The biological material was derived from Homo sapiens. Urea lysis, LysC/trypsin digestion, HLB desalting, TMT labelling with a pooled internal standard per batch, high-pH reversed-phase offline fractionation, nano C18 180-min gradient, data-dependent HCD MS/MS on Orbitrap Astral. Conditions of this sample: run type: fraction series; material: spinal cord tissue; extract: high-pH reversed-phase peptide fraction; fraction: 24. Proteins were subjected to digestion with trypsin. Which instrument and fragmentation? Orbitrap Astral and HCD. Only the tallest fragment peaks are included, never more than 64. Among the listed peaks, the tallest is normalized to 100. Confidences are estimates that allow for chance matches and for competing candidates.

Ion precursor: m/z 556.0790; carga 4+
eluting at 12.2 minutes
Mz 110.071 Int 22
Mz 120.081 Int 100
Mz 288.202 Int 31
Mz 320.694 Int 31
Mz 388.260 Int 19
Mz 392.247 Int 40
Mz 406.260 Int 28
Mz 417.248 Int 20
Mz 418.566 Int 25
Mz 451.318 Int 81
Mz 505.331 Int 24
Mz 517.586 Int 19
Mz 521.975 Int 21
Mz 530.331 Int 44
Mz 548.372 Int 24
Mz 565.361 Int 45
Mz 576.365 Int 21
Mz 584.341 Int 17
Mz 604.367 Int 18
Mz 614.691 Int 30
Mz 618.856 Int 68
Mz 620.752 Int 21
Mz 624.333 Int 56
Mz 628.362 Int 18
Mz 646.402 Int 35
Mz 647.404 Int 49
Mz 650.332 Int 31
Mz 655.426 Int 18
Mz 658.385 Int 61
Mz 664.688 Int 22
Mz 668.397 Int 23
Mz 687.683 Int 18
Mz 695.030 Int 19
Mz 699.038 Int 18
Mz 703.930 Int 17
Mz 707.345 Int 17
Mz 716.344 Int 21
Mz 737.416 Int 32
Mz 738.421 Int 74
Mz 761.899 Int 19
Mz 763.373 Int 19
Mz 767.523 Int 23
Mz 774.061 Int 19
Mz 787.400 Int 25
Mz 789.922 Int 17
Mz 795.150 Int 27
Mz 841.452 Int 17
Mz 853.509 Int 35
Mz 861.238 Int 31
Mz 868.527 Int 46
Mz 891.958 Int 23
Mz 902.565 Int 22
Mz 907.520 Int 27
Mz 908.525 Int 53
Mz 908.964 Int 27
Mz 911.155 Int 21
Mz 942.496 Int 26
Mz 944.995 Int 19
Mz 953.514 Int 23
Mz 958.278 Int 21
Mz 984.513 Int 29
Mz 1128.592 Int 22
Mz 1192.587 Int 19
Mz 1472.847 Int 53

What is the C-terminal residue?
R = arginine.

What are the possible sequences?
[+304.2071]-SLAAALAQHSVPLQLELR, 0.99

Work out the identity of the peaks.
110.071 is Imm-H; 288.202 is y2; 320.694 is y5-H2O^2+; 392.247 is b1; 417.248 is y3; 505.331 is b2; 530.331 is y4; 548.372 is a3; 576.365 is b3; 584.341 is b9^2+; 618.856 is b10-H2O^2+; 647.404 is b4; 658.385 is y5; 668.397 is b11-H2O^2+; 868.527 is y7; 902.565 is b7